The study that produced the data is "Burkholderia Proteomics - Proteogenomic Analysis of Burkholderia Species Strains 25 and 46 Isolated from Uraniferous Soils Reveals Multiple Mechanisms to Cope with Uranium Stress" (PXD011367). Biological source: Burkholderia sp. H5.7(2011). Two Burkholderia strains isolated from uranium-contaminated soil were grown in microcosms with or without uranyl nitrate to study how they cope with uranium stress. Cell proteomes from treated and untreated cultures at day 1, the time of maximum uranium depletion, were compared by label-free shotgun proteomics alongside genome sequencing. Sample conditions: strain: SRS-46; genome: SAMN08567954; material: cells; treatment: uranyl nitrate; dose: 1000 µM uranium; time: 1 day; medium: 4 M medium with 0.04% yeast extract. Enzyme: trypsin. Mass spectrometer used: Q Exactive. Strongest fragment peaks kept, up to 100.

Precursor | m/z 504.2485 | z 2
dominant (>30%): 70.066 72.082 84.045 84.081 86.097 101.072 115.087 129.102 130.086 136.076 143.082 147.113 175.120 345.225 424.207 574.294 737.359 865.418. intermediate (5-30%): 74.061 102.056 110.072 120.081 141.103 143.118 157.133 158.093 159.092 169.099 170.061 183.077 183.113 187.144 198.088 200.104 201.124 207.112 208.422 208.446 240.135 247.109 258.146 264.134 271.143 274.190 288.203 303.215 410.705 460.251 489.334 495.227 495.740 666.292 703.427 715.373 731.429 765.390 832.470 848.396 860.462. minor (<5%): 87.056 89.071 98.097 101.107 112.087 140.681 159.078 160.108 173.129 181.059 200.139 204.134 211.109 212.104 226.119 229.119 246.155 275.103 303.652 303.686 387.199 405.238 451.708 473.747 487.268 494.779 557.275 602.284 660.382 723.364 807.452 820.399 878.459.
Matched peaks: 175.120 is y1; 274.190 is y2; 345.225 is y3; 460.251 is y4; 574.294 is y5; 737.359 is y6; 865.418 is y7; 143.082 is b2; 271.143 is b3; 158.093 is y1-NH3; 557.275 is y5-NH3; 848.396 is y7-NH3; 424.207 is y7-H2O^2; 115.087 is a2; 495.740 is parent-NH3^2; 72.082 is imm(V); 84.045 is imm(Q-NH3); 87.056 is imm(N); 101.072 is imm(Q); 112.087 is imm(R-NH3); 136.076 is imm(Y)
Top hit: AAQYNDAVR [99%]
Modifications: none | Monoisotopic mass: 1006.4832 Da | Error: -0.8 ppm | Matched intensity: 45% | Bonds covered: 7 of 8 | Source protein: DUF2059 domain-containing protein (VL15_33990, A0A0J5WG56) | Order not fixed by the main ion series: none